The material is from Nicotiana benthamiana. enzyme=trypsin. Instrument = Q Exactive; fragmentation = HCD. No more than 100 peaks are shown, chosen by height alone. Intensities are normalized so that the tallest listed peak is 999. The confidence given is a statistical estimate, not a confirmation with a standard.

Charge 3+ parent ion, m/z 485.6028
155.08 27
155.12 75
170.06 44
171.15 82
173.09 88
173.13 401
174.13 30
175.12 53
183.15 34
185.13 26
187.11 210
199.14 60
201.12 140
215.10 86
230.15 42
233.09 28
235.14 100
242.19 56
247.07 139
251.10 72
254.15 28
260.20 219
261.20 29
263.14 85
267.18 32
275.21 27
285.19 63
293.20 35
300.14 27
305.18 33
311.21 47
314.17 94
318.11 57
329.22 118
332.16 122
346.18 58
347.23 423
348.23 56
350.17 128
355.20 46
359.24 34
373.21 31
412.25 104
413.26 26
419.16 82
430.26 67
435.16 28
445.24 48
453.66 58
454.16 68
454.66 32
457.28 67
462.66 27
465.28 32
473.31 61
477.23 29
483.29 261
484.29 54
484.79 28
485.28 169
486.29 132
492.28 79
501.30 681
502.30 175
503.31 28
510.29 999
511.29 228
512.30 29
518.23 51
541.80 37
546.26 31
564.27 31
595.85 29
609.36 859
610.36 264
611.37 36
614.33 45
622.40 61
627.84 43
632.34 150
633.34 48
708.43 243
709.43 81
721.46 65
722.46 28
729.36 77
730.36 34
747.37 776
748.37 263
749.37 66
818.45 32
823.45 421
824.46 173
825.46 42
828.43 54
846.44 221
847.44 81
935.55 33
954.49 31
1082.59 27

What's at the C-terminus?
K (lysine).

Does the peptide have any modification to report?
No modifications to list.

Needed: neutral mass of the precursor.
From (m/z − 1.00728) × 3 we get 1453.787 Da.

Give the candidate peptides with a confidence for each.
KTVTAMDVVYSLK, near certain

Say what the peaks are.
260.20 = y2; 347.23 = y3; 510.29 = y4; 609.36 = y5; 305.18 = y5^2; 708.43 = y6; 823.45 = y7; 954.49 = y8; 230.15 = b2; 329.22 = b3; 430.26 = b4; 501.30 = b5; 632.34 = b6; 747.37 = b7; 846.44 = b8; 242.19 = y2-H2O; 492.28 = y4-H2O; 311.21 = b3-H2O; 412.25 = b4-H2O; 483.29 = b5-H2O; 614.33 = b6-H2O; 729.36 = b7-H2O; 828.43 = b8-H2O; 473.31 = a5; 818.45 = a8; 155.08 = int TA-H2O; 171.15 = int VV-CO; 173.09 = int TA; 173.13 = int TV-CO; 187.11 = int DV-CO; 199.14 = int VV; 201.12 = int TV; 215.10 = int DV; 233.09 = int YS-H2O; 235.14 = int VY-CO; 247.07 = int MD; 251.10 = int YS; 263.14 = int VY; 314.17 = int DVV; 318.11 = int AMD; 332.16 = int VYS-H2O; 350.17 = int VYS; 373.21 = int TVTA; 419.16 = int TAMD; 477.23 = int DVVY; 174.13 = int TV-CO M+1; 261.20 = y2 M+1; 348.23 = y3 M+1; 413.26 = b4-H2O M+1; 484.29 = b5-H2O M+1; 502.30 = b5 M+1; 503.31 = b5 M+2; 511.29 = y4 M+1; 512.30 = y4 M+2; 610.36 = y5 M+1; 611.37 = y5 M+2; 633.34 = b6 M+1; 709.43 = y6 M+1; 730.36 = b7-H2O M+1; 748.37 = b7 M+1; 749.37 = b7 M+2; 824.46 = y7 M+1; 825.46 = y7 M+2; 847.44 = b8 M+1

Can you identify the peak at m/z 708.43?
The m/z 708.43 peak is y6, meaning the last 6 residues (VVYSLK), charge 1+.

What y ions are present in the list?
y2, y3, y4, y5, y6, y7 and y8.

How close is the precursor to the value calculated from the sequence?
The m/z calculates to 485.6023, so the error is +1.0 ppm.